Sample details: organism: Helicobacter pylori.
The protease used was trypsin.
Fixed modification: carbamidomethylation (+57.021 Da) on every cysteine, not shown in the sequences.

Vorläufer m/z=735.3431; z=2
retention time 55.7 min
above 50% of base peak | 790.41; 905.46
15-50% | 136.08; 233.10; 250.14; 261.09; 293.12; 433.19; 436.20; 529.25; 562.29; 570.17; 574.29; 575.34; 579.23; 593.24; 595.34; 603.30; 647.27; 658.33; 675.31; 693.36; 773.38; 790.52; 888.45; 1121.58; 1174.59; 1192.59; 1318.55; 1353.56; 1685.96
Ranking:
1. YNTWDPFLDNGK: 0.90
Elemental formula: C68H92N16O21
Monoisotopic mass: 1468.6623 Da
Bonds covered: 5 of 11
Precursor neutral mass: 1468.672 Da
Order not shown by the fragments: Y1-N2, T3-W4, F7-L8, D9-K12
Interpreted peaks: 136.08 -> imm Y | 261.09 -> b2-NH3 | 433.19 -> y4 | 529.25 -> y5-NH3 | 693.36 -> y6 | 773.38 -> y7-NH3 | 790.41 -> y7 | 888.45 -> y8-NH3 | 905.46 -> y8 | 1174.59 -> y10-H2O | 1192.59 -> y10